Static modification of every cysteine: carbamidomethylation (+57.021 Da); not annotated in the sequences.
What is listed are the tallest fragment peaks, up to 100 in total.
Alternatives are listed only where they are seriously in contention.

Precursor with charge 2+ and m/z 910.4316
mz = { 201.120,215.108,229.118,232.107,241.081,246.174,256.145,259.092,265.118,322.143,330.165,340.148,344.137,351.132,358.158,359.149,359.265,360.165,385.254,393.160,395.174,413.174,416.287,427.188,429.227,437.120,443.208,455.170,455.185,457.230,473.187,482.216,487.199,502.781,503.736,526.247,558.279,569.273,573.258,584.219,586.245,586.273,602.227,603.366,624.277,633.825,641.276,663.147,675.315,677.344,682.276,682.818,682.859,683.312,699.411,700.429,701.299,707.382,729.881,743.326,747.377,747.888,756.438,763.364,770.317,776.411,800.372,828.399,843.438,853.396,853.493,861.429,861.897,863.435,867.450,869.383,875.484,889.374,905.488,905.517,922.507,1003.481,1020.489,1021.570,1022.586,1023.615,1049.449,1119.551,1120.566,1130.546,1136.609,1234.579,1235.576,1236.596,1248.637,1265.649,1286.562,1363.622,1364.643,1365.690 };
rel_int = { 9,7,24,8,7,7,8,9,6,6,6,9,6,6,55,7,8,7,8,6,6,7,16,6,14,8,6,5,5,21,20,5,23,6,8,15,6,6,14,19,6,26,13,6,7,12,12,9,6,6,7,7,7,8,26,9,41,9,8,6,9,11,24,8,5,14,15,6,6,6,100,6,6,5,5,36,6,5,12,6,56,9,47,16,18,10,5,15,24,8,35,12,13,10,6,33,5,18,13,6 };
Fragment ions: 359.27 is y3; 416.29 is y4; 699.41 is y6; 756.44 is y7; 853.49 is y8; 1020.49 is y9; 1119.55 is y10; 1234.58 is y11; 1363.62 is y12; 229.12 is b2; 358.16 is b3; 457.23 is b4; 586.27 is b5; 701.30 is b6; 800.37 is b7; 922.51 is y9-H3PO4; 1021.57 is y10-H3PO4; 1136.61 is y11-H3PO4; 1265.65 is y12-H3PO4; 682.86 is y13-H3PO4^2; 747.38 is y14-H3PO4^2; 340.15 is b3-H2O; 869.38 is b8-H3PO4; 201.12 is a2; 330.17 is a3; 558.28 is a5; 861.43 is precursor-H3PO4^2; 241.08 is int EE-H2O; 259.09 is int EE; 473.19 is int EVED; 1235.58 is y11 iso1
Interpretation: VEEVEDVS[+79.9663]PGPWGLVK, probability 99%
Elemental formula: C79H123N18O29P
Calculated monoisotopic mass: 1818.8441 Da
Cleavages seen: 11 of 15
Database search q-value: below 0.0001
Protein match: Synemin (SYNM, O15061)
Species: Homo sapiens
Observed mass: 1818.849 Da

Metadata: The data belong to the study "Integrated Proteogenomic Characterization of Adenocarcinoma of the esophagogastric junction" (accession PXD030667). Sample: Homo sapiens. Proteogenomic study of adenocarcinoma of the esophagogastric junction (AEG), profiling the proteome and phosphoproteome of tumor tissues and paired normal adjacent tissues from 103 untreated patients. Tumor versus normal differences and proteomic subtypes of tumors were examined. Proteolysis: trypsin. Instrument | autoflex.